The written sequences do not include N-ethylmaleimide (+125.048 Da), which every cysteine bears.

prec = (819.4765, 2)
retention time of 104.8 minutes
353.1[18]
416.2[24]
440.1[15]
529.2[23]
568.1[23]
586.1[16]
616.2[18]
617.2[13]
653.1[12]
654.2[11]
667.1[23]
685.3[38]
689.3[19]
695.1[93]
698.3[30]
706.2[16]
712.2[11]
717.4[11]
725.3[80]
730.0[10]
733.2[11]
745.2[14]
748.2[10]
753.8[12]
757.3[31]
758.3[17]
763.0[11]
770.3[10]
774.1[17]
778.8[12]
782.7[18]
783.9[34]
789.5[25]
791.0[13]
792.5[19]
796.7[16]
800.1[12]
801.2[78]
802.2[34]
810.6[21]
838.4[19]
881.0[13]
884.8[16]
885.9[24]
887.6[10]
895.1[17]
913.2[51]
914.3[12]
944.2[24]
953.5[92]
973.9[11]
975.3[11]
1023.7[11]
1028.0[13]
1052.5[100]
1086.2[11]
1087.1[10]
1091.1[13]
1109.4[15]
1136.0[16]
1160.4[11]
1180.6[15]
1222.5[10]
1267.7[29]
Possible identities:
1) EIQSQVDLPVIGIVK (confidence 0.99)
Modifications: none; Monoisotopic mass: 1636.9400 Da; Intensity explained: 43%; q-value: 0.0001; Residues the ladder does not order: E1-I2, P9-V10, G12-K15
Peak assignments:
- 353.1: b3-H2O
- 416.2: y4
- 440.1: b4-H2O
- 529.2: y5
- 568.1: b5-H2O
- 586.1: b5
- 685.3: b6
- 698.3: y13++
- 725.3: y7
- 810.6: prec-H2O++
- 838.4: y8
- 913.2: b8
- 914.3: b8 isotope
- 953.5: y9
- 1052.5: y10
- 1109.4: b10
- 1180.6: y11
- 1222.5: b11
- 1267.7: y12

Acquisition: The proteins were cleaved with trypsin. Data were collected with CID fragmentation on Orbitrap Fusion Lumos. Fragment tolerance: 0.5 m/z.